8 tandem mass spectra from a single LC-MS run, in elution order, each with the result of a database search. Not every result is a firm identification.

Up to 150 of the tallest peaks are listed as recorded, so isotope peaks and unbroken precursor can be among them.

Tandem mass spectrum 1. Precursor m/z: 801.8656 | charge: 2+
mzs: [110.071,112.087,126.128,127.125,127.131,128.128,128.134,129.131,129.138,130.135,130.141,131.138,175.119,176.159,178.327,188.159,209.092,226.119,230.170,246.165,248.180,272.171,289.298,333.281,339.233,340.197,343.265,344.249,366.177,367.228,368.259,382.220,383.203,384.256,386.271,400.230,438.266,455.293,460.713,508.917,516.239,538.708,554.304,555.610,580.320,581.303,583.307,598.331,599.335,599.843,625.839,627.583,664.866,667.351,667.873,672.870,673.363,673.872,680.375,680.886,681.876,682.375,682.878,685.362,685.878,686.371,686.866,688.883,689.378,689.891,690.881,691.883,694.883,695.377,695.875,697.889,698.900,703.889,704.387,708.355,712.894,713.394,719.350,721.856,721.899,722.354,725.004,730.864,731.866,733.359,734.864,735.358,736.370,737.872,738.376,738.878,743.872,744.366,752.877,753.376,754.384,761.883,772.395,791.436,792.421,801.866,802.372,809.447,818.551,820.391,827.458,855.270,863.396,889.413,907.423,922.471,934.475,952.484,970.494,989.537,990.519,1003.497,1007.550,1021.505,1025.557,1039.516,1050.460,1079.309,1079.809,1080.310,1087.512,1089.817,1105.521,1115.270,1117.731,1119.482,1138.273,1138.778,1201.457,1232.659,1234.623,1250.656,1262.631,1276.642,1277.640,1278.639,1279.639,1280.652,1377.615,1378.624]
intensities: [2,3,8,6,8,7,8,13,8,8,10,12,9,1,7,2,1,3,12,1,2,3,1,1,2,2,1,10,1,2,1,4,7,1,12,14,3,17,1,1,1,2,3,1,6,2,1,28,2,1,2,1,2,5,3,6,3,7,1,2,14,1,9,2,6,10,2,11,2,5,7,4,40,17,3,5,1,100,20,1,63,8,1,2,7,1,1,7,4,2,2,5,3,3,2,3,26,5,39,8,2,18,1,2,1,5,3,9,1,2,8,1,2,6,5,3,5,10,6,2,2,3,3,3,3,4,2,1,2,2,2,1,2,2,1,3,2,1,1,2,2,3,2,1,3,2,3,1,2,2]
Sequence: (tmt)-RS(ph)PT(ph)SSPTPQR
Est. probability: 0.85
Not ruled out: (tmt)-RS(ph)PTSS(ph)PTPQR - 0.05; (tmt)-RS(ph)PTS(ph)SPTPQR - 0.05
The fragments leave the site open.
Mass error: -0.0 ppm | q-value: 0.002 | Organism: Mus musculus | Neutral mass: 1601.717 Da | Order not shown by the fragments: P3-T4, P7-T8, P9-Q10
Identified fragments, assuming the first:
752.877,parent-H3PO4++
598.331,y5+
455.293,b2-H3PO4+
400.230,y3+
129.131,reporter ion
131.138,reporter ion
230.170,intact tag
386.271,b1+
952.484,y9-H3PO4+
130.141,reporter ion
175.119,y1+
128.134,reporter ion
127.131,reporter ion
126.128,reporter ion
130.135,reporter ion
129.138,reporter ion
753.376,parent-H3PO4++ M+1
128.128,reporter ion
383.203,y3-NH3+
580.320,y5-H2O+
127.125,reporter ion
667.351,y6-H2O+
801.866,parent++
907.423,b6-H3PO4+
382.220,y3-H2O+
112.087,Imm-R-NH3
1119.482,y10-H3PO4+
802.372,parent++ M+1
1050.460,y9+
599.335,y5+ M+1
733.359,b4-H3PO4+
685.362,y6+
820.391,b5-H3PO4+
1105.521,b8-H3PO4+
581.303,y5-NH3+
772.395,y7+

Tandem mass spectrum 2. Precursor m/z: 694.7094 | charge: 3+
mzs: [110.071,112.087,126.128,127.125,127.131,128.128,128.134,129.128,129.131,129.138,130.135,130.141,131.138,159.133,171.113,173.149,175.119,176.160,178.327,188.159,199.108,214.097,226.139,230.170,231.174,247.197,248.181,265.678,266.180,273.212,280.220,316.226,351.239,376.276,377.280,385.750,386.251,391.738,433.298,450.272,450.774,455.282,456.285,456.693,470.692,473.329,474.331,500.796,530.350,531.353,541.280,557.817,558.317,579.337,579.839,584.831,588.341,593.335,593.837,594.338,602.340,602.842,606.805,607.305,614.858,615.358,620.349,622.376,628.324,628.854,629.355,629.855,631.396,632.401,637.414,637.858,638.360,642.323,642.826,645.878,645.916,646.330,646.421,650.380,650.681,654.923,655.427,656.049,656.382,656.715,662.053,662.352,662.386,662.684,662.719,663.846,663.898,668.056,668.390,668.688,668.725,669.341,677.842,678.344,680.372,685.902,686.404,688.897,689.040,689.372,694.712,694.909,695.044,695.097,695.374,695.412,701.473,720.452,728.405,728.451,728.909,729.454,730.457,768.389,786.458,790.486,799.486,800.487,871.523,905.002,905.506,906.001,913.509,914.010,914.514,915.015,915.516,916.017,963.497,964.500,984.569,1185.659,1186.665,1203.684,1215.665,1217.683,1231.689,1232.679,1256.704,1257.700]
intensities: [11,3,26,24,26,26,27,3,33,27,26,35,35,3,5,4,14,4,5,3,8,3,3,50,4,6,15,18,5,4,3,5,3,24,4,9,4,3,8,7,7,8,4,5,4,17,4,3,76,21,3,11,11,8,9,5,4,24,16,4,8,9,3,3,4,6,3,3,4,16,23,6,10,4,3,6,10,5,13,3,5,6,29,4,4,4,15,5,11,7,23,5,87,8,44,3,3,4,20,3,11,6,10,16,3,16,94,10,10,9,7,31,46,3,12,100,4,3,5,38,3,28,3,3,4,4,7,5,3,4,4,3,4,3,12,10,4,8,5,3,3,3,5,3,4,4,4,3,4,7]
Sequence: (tmt)-K(tmt)NS(ph)ETGGAAPTPGK(tmt)
Est. probability: 0.99
Mass error: -3.0 ppm | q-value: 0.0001 | Organism: Mus musculus | Neutral mass: 2081.106 Da | Order not shown by the fragments: K1-N2, S3-T5
Identified fragments:
530.350,y3+
230.170,intact tag
728.451,y5+
130.141,reporter ion
131.138,reporter ion
129.131,reporter ion
729.454,y5+ M+1
128.134,reporter ion
129.138,reporter ion
126.128,reporter ion
128.128,reporter ion
127.131,reporter ion
130.135,reporter ion
127.125,reporter ion
593.335,b8-H3PO4++
376.276,y1+
629.355,b9-H3PO4++ M+1
662.053,parent-H3PO4+++
531.353,y3+ M+1
265.678,y3++
593.837,b8-H3PO4++ M+1
628.854,b9-H3PO4++
678.344,b9++ M+1
557.817,b7-H3PO4++
558.317,b7-H3PO4++ M+1
677.842,b9++
631.396,y4+
689.040,parent-NH3+++
385.750,b3-H3PO4++
689.372,parent-NH3+++ M+1
433.298,y2+
450.272,b4-H3PO4++
799.486,y6+
694.712,parent+++
450.774,b4-H3PO4++ M+1
629.855,b9-H3PO4++ M+2
800.487,y6+ M+1
642.323,b8++
266.180,y3++ M+1
231.174,intact tag M+1
632.401,y4+ M+1
1256.704,b9-H3PO4+
594.338,b8-H3PO4++ M+2
386.251,b3-H3PO4++ M+1
377.280,y1+ M+1
701.473,b2+
1185.659,b8-H3PO4+
607.305,b7++ M+1
606.805,b7++
730.457,y5+ M+2
984.569,y9+
500.796,b5-H3PO4++
391.738,y6-NH3++
351.239,b2++
129.128,reporter ion

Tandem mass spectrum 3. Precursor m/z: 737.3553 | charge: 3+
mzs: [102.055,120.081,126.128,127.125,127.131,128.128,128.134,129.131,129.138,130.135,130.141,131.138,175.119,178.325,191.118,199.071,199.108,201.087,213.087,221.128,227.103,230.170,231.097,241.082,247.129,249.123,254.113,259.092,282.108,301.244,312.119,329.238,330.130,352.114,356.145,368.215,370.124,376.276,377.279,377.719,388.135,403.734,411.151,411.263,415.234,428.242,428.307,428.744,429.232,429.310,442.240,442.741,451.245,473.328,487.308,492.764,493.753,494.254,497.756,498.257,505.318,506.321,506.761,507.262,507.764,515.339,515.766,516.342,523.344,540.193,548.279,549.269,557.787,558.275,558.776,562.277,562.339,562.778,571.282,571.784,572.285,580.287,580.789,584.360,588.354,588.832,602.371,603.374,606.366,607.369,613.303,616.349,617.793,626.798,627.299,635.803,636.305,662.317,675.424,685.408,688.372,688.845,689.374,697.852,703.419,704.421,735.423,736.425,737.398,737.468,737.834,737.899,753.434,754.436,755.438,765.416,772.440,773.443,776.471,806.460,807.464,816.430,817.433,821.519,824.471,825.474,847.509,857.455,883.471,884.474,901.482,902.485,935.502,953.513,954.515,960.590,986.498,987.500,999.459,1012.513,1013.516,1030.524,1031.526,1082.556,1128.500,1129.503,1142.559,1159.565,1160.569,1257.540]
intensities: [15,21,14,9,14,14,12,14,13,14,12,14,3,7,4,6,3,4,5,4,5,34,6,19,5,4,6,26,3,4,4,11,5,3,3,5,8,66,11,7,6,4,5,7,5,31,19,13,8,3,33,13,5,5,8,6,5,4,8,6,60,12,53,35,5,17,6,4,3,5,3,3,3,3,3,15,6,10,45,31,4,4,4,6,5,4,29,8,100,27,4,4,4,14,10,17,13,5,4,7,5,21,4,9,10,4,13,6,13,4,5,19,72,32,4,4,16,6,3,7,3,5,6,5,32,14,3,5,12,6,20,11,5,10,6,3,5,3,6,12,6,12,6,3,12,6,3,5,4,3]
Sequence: (tmt)-VVSSTS(ph)EEEEAFTEK(tmt)
Est. probability: 0.95
Mass error: -0.2 ppm | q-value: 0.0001 | Organism: Mus musculus | Neutral mass: 2209.044 Da | Order not shown by the fragments: S6-E7
Identified fragments:
606.366,y3+
753.434,y4+
376.276,y1+
505.318,y2+
230.170,intact tag
824.471,y5+
754.436,y4+ M+1
602.371,b4+
607.369,y3+ M+1
259.092,internal-EE
120.081,Imm-F
901.482,b7-H3PO4+
241.082,internal-EE-H2O
428.307,b2+
515.339,b3+
772.440,b6-H3PO4+
102.055,Imm-E
131.138,reporter ion
127.131,reporter ion
128.128,reporter ion
129.131,reporter ion
825.474,y5+ M+1
130.135,reporter ion
126.128,reporter ion
129.138,reporter ion
735.423,y4-H2O+
128.134,reporter ion
130.141,reporter ion
506.321,y2+ M+1
1128.500,b8+
1030.524,b8-H3PO4+
329.238,b1+
377.279,y1+ M+1
902.485,b7-H3PO4+ M+1
953.513,y6+
703.419,b5+
127.125,reporter ion
603.374,b4+ M+1
370.124,internal-EEE-H2O
487.308,y2-H2O+
685.408,b5-H2O+
806.460,y5-H2O+
584.360,b4-H2O+
388.135,internal-EEE
1031.526,b8-H3PO4+ M+1
999.459,b7+
736.425,y4-H2O+ M+1
773.443,b6-H3PO4+ M+1
1129.503,b8+ M+1
954.515,y6+ M+1
231.097,internal-TE
330.130,internal-EEA
588.354,y3-H2O+
368.215,y4-H2O++
935.502,y6-H2O+
662.317,y9-NH3++
1159.565,b9-H3PO4+
213.087,internal-TE-H2O
301.244,a1+
1160.569,b9-H3PO4+ M+1
675.424,a5+
221.128,internal-FT-CO
312.119,internal-EEA-H2O
704.421,b5+ M+1
755.438,y4+ M+2
249.123,internal-FT
201.087,internal-EA
403.734,y5-H2O++
516.342,b3+ M+1
1257.540,b9+
1082.556,y7+
429.310,b2+ M+1
807.464,y5-H2O+ M+1

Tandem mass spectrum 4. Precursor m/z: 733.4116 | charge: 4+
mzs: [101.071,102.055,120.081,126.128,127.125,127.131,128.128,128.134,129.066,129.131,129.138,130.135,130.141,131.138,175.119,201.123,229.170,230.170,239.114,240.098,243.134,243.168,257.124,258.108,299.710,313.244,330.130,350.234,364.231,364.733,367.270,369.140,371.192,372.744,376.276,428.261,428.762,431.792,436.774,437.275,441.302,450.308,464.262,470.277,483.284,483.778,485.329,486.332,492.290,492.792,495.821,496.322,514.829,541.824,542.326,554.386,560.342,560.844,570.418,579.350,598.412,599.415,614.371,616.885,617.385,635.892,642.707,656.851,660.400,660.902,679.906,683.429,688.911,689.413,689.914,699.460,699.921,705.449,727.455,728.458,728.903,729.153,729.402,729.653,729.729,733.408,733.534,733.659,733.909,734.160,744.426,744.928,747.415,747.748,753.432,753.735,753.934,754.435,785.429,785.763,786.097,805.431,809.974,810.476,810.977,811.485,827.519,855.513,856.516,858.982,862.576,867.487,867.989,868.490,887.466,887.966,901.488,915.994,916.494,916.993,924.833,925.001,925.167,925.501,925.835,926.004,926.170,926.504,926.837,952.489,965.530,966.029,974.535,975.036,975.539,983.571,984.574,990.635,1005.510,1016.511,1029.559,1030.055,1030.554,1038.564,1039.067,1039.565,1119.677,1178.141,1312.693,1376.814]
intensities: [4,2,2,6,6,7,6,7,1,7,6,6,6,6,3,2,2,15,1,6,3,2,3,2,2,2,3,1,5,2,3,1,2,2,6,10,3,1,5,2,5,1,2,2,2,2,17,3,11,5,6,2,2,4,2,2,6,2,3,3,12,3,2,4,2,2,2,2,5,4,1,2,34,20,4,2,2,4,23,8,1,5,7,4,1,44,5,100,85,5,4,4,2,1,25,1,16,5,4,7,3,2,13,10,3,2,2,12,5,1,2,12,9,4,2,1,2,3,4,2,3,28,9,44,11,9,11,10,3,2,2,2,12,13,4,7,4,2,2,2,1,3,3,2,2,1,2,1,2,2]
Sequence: (tmt)-AK(tmt)LQEEIQLREEAENNLAAFR
Est. probability: 0.90
Mass error: +5.0 ppm | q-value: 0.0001 | Organism: Mus musculus | Neutral mass: 2929.617 Da | Order not shown by the fragments: A1-Q4, L9-E12, A13-E14, A18-F20
Identified fragments:
733.659,parent++++ M+1
733.909,parent++++ M+2
733.408,parent++++
230.170,intact tag
729.402,parent-NH3++++ M+1
127.131,reporter ion
128.134,reporter ion
129.131,reporter ion
785.763,b16+++ M+1
130.141,reporter ion
129.138,reporter ion
126.128,reporter ion
130.135,reporter ion
128.128,reporter ion
127.125,reporter ion
131.138,reporter ion
734.160,parent++++ M+3
729.153,parent-NH3++++
441.302,b4-H2O++
785.429,b16+++
729.653,parent-NH3++++ M+2
101.071,Imm-Q
579.350,b6++
175.119,y1+
786.097,b16+++ M+2
747.415,b15+++
120.081,Imm-F
699.921,b8++
805.431,y7+
635.892,b7++
887.466,y15++
102.055,Imm-E
464.262,y4+
642.707,b12+++
1016.511,y17++
514.829,b5++
1005.510,y9+
728.903,parent-H2O++++
887.966,y15++ M+1
747.748,b15+++ M+1
450.308,b4++

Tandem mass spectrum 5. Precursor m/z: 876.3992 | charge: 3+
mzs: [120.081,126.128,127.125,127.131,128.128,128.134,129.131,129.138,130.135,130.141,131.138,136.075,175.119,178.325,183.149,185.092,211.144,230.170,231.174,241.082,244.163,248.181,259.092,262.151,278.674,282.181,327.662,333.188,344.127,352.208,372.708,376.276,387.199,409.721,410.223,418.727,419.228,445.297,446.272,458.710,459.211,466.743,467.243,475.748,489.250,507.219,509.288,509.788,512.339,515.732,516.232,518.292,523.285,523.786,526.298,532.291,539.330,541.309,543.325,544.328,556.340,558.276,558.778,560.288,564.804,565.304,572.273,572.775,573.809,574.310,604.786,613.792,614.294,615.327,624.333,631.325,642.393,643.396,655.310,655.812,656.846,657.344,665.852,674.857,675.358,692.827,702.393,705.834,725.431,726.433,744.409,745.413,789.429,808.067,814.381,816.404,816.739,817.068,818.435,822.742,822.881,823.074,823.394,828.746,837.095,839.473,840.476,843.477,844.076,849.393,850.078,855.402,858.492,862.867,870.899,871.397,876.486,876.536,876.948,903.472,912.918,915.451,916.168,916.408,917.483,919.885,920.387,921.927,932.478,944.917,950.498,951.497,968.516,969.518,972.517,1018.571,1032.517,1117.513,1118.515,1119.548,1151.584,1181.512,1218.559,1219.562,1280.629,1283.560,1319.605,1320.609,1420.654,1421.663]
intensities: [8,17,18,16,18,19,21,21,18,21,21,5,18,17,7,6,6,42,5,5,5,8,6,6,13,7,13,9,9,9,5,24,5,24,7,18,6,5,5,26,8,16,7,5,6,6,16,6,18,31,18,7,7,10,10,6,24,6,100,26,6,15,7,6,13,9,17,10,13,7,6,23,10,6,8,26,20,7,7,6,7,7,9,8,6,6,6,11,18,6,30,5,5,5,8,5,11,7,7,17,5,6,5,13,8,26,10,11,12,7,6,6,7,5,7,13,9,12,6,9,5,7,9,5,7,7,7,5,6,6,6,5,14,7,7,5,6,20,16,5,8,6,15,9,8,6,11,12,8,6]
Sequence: (tmt)-TRS(ph)FDNLTTTC(mmts)ENM(ox)VPLASR
Est. probability: 0.90
Not ruled out: (tmt)-T(ph)RSFDNLTTTC(mmts)ENM(ox)VPLASR - 0.10
The fragments leave the site open.
Mass error: -1.4 ppm | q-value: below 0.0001 | Organism: Mus musculus | Neutral mass: 2626.176 Da | Order not shown by the fragments: T1-R2, F4-D5
Identified fragments, assuming the first:
543.325,y5+
230.170,intact tag
515.732,b6++
839.473,y8-CH4SO+
458.710,b5++
544.328,y5+ M+1
409.721,b5-H3PO4++
613.792,b8-H2O++
131.138,reporter ion
129.138,reporter ion
130.141,reporter ion
129.131,reporter ion
642.393,y6+
1117.513,y10-CH4SO+
128.134,reporter ion
175.119,y1+
725.431,y7-CH4SO+
128.128,reporter ion
516.232,b6++ M+1
127.125,reporter ion
130.135,reporter ion
126.128,reporter ion
572.273,b7++
1118.515,y10-CH4SO+ M+1
466.743,b6-H3PO4++
127.131,reporter ion
1218.559,y11-CH4SO+
968.516,y9-CH4SO+
327.662,b3++
871.397,b13-H3PO4++ M+1
278.674,b3-H3PO4++
573.809,b8-H3PO4++
1320.609,y12-CH4SO+ M+1
1319.605,y12-CH4SO+
526.298,y5-NH3+
572.775,b7++ M+1
614.294,b8-H2O++ M+1
840.476,y8-CH4SO+ M+1
1219.562,y11-CH4SO+ M+1
903.472,y8+
352.208,b4-H3PO4++
333.188,y3+
120.081,Imm-F
459.211,b5++ M+1
1420.654,y13-CH4SO+
624.333,b9-H3PO4++
674.857,b10-H3PO4++
818.435,b5-H3PO4+
467.243,b6-H3PO4++ M+1
969.518,y9-CH4SO+ M+1
282.181,internal-PLA
920.387,b13++ M+1
643.396,y6+ M+1
523.285,b7-H3PO4++
919.885,b13++
574.310,b8-H3PO4++ M+1
410.223,b5-H3PO4++ M+1
870.899,b13-H3PO4++
1032.517,y9+
675.358,b10-H3PO4++ M+1
262.151,y2+
932.478,b6-H3PO4+
726.433,y7-CH4SO+ M+1
1421.663,y13-CH4SO+ M+1
556.340,b3-H3PO4+
1181.512,y10+
507.219,b6-NH3++
789.429,y7+
244.163,b2++
862.867,b12++
446.272,y4+
916.408,b5+
231.174,intact tag M+1

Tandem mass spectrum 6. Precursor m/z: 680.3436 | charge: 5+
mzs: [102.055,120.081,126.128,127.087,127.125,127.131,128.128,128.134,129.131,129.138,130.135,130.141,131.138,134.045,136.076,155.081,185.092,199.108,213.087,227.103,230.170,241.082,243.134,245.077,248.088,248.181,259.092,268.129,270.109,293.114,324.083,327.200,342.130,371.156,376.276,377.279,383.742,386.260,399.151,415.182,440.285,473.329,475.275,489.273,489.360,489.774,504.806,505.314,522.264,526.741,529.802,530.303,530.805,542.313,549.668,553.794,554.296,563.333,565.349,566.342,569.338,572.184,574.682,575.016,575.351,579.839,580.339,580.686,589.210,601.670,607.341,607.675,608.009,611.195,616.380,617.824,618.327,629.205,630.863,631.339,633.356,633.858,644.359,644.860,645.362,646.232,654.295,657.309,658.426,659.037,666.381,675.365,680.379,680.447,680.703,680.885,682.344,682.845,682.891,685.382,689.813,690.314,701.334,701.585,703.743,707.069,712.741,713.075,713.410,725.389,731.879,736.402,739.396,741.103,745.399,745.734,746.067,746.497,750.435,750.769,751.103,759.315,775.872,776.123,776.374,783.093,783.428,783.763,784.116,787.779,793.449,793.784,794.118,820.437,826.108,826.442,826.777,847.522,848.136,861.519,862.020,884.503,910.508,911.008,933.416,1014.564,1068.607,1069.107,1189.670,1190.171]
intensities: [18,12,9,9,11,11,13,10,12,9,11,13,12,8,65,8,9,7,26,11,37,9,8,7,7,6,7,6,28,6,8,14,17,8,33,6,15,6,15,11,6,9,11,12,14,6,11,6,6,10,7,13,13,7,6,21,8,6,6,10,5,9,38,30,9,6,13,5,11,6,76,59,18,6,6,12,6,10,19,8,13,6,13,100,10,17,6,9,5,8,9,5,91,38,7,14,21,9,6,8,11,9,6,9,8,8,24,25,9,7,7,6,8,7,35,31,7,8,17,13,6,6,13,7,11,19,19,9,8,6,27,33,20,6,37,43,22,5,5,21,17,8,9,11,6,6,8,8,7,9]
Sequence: (tmt)-RTPS(ph)LLEQEVK(tmt)PSTELEYLGPDEND
Est. probability: 0.60
Not ruled out: (tmt)-RT(ph)PSLLEQEVK(tmt)PSTELEYLGPDEND - 0.40
The fragments leave the site open.
Organism: Mus musculus | Neutral mass: 3396.682 Da
Identified fragments, assuming the first:
607.341,b11+++
136.076,Imm-Y
607.675,b11+++ M+1
826.442,b17+++ M+1
826.108,b17+++
230.170,intact tag
745.399,b15+++
745.734,b15+++ M+1
270.109,internal-GPD
826.777,b17+++ M+2
553.794,b7++
861.519,b11-H3PO4++
682.344,b9++
783.093,b16+++
783.428,b16+++ M+1
608.009,b11+++ M+2
102.055,Imm-E
646.232,y6+
342.130,internal-PDE
862.020,b11-H3PO4++ M+1
399.151,internal-GPDE
383.742,b5-H3PO4++
327.200,b4-H3PO4++
633.356,b9-H3PO4++
130.141,reporter ion
128.128,reporter ion
131.138,reporter ion
617.824,b8++
129.131,reporter ion
489.273,b6++
130.135,reporter ion
911.008,b11++ M+1
504.806,b7-H3PO4++
127.125,reporter ion
415.182,internal-PSTE
127.131,reporter ion
589.210,y5+
128.134,reporter ion
629.205,y6-NH3+
129.138,reporter ion
657.309,internal-PSTELE
1190.171,b17-H3PO4++ M+1
572.184,y5-NH3+
783.763,b16+++ M+2
126.128,reporter ion
910.508,b11++
682.845,b9++ M+1
134.045,y1+
554.296,b7++ M+1
1068.607,b15-H3PO4++
1069.107,b15-H3PO4++ M+1
731.879,b10++
746.067,b15+++ M+2
1189.670,b17-H3PO4++
248.088,y2+
682.891,b10-H3PO4++
759.315,y7+
440.285,b6-H3PO4++
618.327,b8++ M+1
489.774,b6++ M+1
633.858,b9-H3PO4++ M+1

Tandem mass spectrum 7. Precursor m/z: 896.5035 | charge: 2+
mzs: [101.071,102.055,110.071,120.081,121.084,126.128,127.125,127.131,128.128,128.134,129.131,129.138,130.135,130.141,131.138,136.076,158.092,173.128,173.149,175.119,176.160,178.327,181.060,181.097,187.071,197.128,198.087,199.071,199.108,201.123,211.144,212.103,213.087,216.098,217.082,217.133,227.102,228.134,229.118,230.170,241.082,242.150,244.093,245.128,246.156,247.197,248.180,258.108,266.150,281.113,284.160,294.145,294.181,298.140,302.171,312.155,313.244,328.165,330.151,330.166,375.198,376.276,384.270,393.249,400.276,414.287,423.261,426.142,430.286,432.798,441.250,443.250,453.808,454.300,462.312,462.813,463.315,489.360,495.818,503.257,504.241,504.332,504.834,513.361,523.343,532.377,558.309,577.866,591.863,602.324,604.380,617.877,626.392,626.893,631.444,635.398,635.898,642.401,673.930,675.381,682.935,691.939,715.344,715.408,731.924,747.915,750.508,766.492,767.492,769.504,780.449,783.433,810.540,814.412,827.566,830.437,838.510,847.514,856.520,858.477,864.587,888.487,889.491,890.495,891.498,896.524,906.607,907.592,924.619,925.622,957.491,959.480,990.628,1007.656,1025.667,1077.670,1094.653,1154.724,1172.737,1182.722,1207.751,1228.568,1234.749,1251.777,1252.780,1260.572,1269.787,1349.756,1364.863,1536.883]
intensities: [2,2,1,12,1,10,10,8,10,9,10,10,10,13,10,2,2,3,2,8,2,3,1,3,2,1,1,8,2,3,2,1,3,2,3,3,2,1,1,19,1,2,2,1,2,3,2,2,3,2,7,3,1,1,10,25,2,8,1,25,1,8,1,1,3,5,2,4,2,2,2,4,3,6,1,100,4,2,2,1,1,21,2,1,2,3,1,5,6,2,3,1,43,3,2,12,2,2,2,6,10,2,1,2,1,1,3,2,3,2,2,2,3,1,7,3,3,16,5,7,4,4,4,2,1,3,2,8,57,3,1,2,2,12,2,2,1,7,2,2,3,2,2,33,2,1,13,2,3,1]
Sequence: (ac)-SSILPFT(ph)PPVVK(tmt)R
Est. probability: 0.99
Mass error: +1.4 ppm | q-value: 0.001 | Organism: Mus musculus | Neutral mass: 1790.992 Da | Order not shown by the fragments: S1-S2, P5-T7, P9-V10
Identified fragments:
462.813,y6++
924.619,y6+
626.392,y9-H3PO4++
1251.777,y9-H3PO4+
312.155,b3-H2O+
330.166,b3+
504.332,y7-H3PO4++
230.170,intact tag
847.514,parent-H3PO4++
130.141,reporter ion
1007.656,y7-H3PO4+
120.081,Imm-F
126.128,reporter ion
131.138,reporter ion
129.138,reporter ion
302.171,a3+
682.935,y10-H3PO4++
130.135,reporter ion
129.131,reporter ion
127.125,reporter ion
128.128,reporter ion
128.134,reporter ion
127.131,reporter ion
199.071,b2-H2O+
175.119,y1+
907.592,y6-NH3+
1154.724,y8-H3PO4+
827.566,y5+
675.381,y9++
454.300,y6-NH3++
577.866,y8-H3PO4++
443.250,b4+
463.315,y6++ M+1
426.142,internal-PFT(ph)
173.128,internal-SI-CO
626.893,y9-H3PO4++ M+1
810.540,y5-NH3+
201.123,internal-SI
750.508,internal-PPVVK(tmt)
925.622,y6+ M+1
532.377,y2+
217.082,b2+
217.133,internal-PF-CO
1364.863,y10-H3PO4+
102.055,a1+
1252.780,y9-H3PO4+ M+1
1349.756,y9+
504.834,y7-H3PO4++ M+1
211.144,internal-LP
631.444,y3+
158.092,y1-NH3+
245.128,internal-PF
294.181,internal-PPV
197.128,internal-PV
393.249,internal-PPVV
731.924,y10++
121.084,Imm-F M+1

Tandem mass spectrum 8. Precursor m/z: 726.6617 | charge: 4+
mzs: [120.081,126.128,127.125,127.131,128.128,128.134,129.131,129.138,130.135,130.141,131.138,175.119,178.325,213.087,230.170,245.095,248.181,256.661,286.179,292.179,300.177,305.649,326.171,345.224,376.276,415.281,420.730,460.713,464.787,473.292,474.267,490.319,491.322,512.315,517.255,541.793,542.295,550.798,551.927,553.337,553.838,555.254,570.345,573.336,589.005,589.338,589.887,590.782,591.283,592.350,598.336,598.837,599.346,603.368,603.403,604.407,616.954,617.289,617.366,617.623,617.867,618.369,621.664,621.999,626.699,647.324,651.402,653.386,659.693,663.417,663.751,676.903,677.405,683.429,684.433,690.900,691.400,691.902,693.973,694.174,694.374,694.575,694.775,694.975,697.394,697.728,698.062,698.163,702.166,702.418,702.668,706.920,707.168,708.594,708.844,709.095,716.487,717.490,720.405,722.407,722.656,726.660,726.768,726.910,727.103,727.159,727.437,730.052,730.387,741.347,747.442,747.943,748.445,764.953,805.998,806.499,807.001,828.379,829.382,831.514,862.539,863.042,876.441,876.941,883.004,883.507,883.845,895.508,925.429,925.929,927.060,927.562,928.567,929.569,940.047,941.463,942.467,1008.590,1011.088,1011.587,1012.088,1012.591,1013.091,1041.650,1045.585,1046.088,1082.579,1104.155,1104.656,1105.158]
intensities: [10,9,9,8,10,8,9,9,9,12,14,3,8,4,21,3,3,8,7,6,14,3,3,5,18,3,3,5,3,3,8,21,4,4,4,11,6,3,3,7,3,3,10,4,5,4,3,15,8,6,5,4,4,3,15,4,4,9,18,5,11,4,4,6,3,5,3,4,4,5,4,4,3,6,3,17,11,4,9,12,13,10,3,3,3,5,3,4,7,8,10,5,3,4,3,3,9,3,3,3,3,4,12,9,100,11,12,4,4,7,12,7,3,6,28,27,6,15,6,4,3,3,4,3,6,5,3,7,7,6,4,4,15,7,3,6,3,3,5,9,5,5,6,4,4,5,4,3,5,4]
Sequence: (tmt)-RGS(ph)SPGSLEIPK(tmt)DLPDILNK(tmt)
Est. probability: 0.85
Not ruled out: (tmt)-RGSS(ph)PGSLEIPK(tmt)DLPDILNK(tmt) - 0.10
The fragments leave the site open.
Mass error: +1.4 ppm | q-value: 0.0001 | Organism: Mus musculus | Neutral mass: 2902.618 Da | Order not shown by the fragments: R1-S3, P5-L8, P11-D13
Identified fragments, assuming the first:
805.998,y10++
806.499,y10++ M+1
230.170,intact tag
490.319,y2+
376.276,y1+
590.782,b9++
928.567,y6+
603.403,y3+
131.138,reporter ion
300.177,b4-H3PO4++
130.141,reporter ion
541.793,b9-H3PO4++
727.159,parent++++ M+2
570.345,internal-PK(tmt)D
702.668,parent-H3PO4++++ M+2
128.128,reporter ion
126.128,reporter ion
129.138,reporter ion
716.487,y4+
726.910,parent++++ M+1
129.131,reporter ion
130.135,reporter ion
127.125,reporter ion
128.134,reporter ion
702.418,parent-H3PO4++++ M+1
591.283,b9++ M+1
256.661,b3-H3PO4++
127.131,reporter ion
895.508,internal-PK(tmt)DLPD
929.569,y6+ M+1
702.166,parent-H3PO4++++
683.429,internal-IPK(tmt)D
542.295,b9-H3PO4++ M+1
807.001,y10++ M+2
621.999,b13+++ M+1
883.004,b13-H3PO4++
883.507,b13-H3PO4++ M+1
1046.088,b16-H3PO4++ M+1
460.713,b7-H2O++
647.324,b10++
598.336,b10-H3PO4++
1104.656,y16++ M+1
517.255,b8-H2O++
621.664,b13+++
730.387,b16+++ M+1
598.837,b10-H3PO4++ M+1
726.660,parent++++
491.322,y2+ M+1
730.052,b16+++
927.562,y12++ M+1
512.315,b3-H3PO4+
1082.579,b9-H3PO4+
1045.585,b16-H3PO4++
1041.650,y7+
831.514,y5+
927.060,y12++
1105.158,y16++ M+2
599.346,b4-H3PO4+
604.407,y3+ M+1
717.490,y4+ M+1
863.042,y11++ M+1
862.539,y11++
722.656,parent-NH3++++ M+1
464.787,y6++
305.649,b3++
473.292,y2-NH3+
722.407,parent-NH3++++
326.171,internal-DLP
684.433,internal-IPK(tmt)D M+1
1104.155,y16++
420.730,b7-H3PO4++

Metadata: The biological source of the sample is Mus musculus. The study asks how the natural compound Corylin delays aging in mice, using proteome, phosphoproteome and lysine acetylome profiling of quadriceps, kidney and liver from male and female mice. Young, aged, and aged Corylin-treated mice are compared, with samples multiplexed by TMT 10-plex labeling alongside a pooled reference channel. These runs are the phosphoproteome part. Sample conditions: strain: C57BL/6J; material: quadriceps muscle; extract: TiO2 phosphopeptide enrichment (acetyl-lysine flow-through); sex: male; mixed groups: young, aged, aged + Corylin, pooled reference. The protease used was trypsin. The spectra were recorded on Orbitrap Fusion Lumos.